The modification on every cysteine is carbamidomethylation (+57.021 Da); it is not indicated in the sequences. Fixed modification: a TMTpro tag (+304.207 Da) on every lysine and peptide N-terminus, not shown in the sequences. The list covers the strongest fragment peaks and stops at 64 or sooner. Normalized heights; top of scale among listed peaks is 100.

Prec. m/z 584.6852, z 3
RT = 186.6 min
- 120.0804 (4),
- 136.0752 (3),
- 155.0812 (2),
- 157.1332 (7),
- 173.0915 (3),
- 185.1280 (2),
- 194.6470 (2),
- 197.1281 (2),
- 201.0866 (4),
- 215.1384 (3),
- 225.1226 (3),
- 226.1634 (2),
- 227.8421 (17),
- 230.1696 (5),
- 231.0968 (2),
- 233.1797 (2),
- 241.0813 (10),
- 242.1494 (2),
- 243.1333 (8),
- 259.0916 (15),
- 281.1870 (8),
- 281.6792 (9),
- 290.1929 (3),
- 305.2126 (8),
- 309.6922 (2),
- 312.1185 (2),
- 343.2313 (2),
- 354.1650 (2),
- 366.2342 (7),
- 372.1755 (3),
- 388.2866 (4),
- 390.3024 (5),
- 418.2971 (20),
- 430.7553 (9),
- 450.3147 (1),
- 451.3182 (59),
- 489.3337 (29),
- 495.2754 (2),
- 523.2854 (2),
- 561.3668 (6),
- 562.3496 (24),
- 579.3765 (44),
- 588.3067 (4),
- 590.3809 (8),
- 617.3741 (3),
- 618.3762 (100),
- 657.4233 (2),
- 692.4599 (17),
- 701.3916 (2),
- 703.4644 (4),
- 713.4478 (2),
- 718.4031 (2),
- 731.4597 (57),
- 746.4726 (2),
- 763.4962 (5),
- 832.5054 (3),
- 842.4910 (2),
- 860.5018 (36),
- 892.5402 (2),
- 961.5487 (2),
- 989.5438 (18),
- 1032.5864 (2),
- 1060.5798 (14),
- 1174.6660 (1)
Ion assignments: 451.3182 is y1 +K, 226.1634 is y1++, 579.3765 is y2 +Q, 290.1929 is y2++, 692.4599 is y3 +L, 763.4962 is y4 +A, 892.5402 is y5 +E, 418.2971 is b1 +L, 489.3337 is b2 +A, 618.3762 is b3 +E, 731.4597 is b4 +L, 860.5018 is b5 +E, 989.5438 is b6 +E, 1060.5798 is b7 +A, 561.3668 is y2-H2O, 562.3496 is y2-NH3, 281.6792 is y2-NH3++, 746.4726 is y4-NH3, 713.4478 is b4-H2O, 842.4910 is b5-H2O, 390.3024 is a1, 590.3809 is a3, 703.4644 is a4, 832.5054 is a5, 961.5487 is a6, 1032.5864 is a7, 157.1332 is AL-CO internal, 173.0915 is AE-CO internal, 185.1280 is AL internal, 201.0866 is AE internal, 215.1384 is EL-CO internal, 225.1226 is EL-H2O internal, 231.0968 is EE-CO internal, 241.0813 is EE-H2O internal, 242.1494 is LQ internal, 243.1333 is EL internal, 259.0916 is EE internal, 354.1650 is ELE-H2O internal, 372.1755 is ELE internal, 305.2126 is intact tag
Sequence: LAELEEALQK (0.99)
Modified residues: only the fixed ones
Share of listed intensity explained: 86%
Bonds covered: 9 of 9
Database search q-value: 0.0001
From protein: Keratin, type II cytoskeletal 5 (KRT5, P13647)
Precursor neutral mass: 1751.034 Da

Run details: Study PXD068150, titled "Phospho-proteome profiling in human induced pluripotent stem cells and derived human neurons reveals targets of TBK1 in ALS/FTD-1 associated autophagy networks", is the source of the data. The sample is from Homo sapiens. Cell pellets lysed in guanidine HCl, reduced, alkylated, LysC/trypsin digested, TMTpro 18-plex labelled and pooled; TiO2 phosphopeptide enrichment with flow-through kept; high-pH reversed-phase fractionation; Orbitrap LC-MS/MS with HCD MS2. Sample details: method: TMTpro 18-plex, Orbitrap HCD MS2. The digesting enzyme was trypsin. Precursor fragmentation: HCD.